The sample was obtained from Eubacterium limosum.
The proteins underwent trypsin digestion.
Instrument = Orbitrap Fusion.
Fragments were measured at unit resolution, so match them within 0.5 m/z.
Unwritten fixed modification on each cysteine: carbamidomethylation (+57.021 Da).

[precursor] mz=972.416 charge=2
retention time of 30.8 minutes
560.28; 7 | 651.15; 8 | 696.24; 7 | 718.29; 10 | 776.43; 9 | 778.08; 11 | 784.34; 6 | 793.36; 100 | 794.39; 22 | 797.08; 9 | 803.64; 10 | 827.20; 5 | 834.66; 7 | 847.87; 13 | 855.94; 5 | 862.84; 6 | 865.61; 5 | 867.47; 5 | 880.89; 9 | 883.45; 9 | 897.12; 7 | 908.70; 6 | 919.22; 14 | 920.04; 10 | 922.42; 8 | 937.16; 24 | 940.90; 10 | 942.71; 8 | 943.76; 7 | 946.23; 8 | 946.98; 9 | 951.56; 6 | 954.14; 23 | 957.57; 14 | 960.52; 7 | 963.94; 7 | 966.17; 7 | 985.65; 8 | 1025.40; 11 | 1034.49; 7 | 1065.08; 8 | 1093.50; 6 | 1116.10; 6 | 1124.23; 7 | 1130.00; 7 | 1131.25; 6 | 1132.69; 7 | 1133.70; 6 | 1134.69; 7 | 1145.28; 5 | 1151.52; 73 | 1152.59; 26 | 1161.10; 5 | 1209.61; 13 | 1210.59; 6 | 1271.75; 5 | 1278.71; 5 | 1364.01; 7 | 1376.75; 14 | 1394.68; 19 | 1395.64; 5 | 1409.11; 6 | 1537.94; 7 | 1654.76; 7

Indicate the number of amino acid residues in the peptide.
The peptide has 17 residues.

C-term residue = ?
Arginine, R.

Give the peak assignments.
{"793.36": "y7", "1209.61": "y11", "1394.68": "y13 +NA", "778.08": "y14^2 +C", "834.66": "y15^2 +I", "1151.52": "b10", "1376.75": "b13 +PGA", "1654.76": "b15 +FM", "776.43": "y7-17", "718.29": "b6-17", "951.56": "a8", "794.39": "y7 isotope", "1152.59": "b10 isotope", "1210.59": "y11 isotope", "1395.64": "y13 isotope"}

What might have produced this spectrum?
1. YLICNADEGDPGAFMDR: high

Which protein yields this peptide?
NADH-quinone oxidoreductase subunit NuoF (PTZ04_05915, A0ABT5ULK6), residues 179 to 195 (other genes whose proteins hold it: 1).